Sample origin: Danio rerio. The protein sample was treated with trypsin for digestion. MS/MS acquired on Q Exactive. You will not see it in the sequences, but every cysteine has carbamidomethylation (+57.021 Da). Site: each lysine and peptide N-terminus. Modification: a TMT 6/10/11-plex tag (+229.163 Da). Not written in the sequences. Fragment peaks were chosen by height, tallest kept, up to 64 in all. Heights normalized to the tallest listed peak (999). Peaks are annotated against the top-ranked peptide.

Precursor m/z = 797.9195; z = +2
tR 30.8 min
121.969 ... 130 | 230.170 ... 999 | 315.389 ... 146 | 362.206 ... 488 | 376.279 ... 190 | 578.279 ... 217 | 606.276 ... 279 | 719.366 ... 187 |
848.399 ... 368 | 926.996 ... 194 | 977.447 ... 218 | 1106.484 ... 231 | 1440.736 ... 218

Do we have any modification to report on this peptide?
None.

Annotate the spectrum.
376.279 (y1), 606.276 (b3), 719.366 (b4), 848.399 (b5), 977.447 (b6), 1106.484 (b7), 362.206 (a1), 578.279 (a3), 230.170 (whole tag)

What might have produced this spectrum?
- CSELEEELK - 0.99

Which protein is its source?
Tropomyosin alpha-1 chain (tpma, P13104), residues 190 to 198; the same sequence is also encoded elsewhere (other genes: 1).